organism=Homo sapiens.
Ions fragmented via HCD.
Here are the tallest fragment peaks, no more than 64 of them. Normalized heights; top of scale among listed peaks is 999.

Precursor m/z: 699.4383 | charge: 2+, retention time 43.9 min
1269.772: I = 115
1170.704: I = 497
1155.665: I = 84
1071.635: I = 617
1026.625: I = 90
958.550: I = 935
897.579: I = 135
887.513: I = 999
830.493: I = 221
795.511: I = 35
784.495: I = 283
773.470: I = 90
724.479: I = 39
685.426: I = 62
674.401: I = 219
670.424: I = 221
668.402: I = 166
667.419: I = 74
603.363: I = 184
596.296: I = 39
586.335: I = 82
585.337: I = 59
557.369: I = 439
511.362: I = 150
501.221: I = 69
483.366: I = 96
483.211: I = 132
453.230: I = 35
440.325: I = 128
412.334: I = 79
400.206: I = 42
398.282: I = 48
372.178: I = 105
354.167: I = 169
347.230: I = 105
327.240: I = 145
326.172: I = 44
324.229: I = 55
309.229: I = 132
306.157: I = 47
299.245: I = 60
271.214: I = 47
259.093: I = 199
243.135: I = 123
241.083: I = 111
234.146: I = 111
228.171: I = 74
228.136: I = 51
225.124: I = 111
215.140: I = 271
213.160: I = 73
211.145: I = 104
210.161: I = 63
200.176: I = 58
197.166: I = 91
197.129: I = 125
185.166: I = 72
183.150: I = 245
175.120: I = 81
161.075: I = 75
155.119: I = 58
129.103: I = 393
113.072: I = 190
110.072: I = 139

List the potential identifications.
KVVLAGGVAPALFR
Confidence: very strong, 99%
Other possibilities: none

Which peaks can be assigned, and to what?
y1: 175.120
y5: 603.363
y6: 674.401
y7: 773.470
y8: 830.493
y9: 887.513
y10: 958.550
y11: 1071.635
y12: 1170.704
y13: 1269.772
b2: 228.171
b3: 327.240
b4: 440.325
b5: 511.362
b8: 724.479
b9: 795.511
y5-NH3: 586.335
b2-H2O: 210.161
b2-NH3: 211.145
b3-H2O: 309.229
a2: 200.176
a3: 299.245
a5: 483.366
int(VL-CO): 185.166
int(VL): 213.160
int(GVA): 228.136